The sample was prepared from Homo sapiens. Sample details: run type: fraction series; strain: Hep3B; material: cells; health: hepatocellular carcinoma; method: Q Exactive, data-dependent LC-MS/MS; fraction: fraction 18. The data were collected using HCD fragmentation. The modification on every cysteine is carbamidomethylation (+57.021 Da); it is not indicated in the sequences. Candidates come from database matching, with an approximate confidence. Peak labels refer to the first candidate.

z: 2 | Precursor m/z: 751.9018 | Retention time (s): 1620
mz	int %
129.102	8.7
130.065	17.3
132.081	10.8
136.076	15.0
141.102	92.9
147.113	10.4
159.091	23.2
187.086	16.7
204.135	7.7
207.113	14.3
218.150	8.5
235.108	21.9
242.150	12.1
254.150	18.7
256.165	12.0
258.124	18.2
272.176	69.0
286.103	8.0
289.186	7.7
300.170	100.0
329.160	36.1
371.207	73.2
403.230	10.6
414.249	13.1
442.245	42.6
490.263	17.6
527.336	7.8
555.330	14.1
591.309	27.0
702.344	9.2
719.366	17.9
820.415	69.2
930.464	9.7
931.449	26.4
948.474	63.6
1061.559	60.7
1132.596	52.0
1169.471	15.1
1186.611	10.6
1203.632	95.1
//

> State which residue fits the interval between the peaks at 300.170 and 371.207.
A gap of 71.037 fits alanine (A), residue mass 71.037.

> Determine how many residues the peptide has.
14 residues.

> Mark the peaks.
147.11 (y1) | 218.15 (y2) | 289.19 (y3) | 403.23 (y4) | 490.26 (y5) | 591.31 (y6) | 719.37 (y7) | 820.42 (y8) | 948.47 (y9) | 1061.56 (y10) | 1132.60 (y11) | 1203.63 (y12) | 300.17 (b2) | 371.21 (b3) | 442.25 (b4) | 555.33 (b5) | 129.10 (y1-H2O) | 702.34 (y7-NH3) | 930.46 (y9-H2O) | 931.45 (y9-NH3) | 1186.61 (y12-NH3) | 272.18 (a2) | 414.25 (a4) | 527.34 (a5) | 242.15 (int LQ) | 256.17 (int AAL) | 258.12 (int WA) | 329.16 (int WAA) | 159.09 (immonium W)

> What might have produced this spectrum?
IWAALQTQTSNAAK
P(correct): 99%

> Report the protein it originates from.
UDP-glucose:glycoprotein glucosyltransferase 1 (UGGT1, Q9NYU2), residues 814 to 827.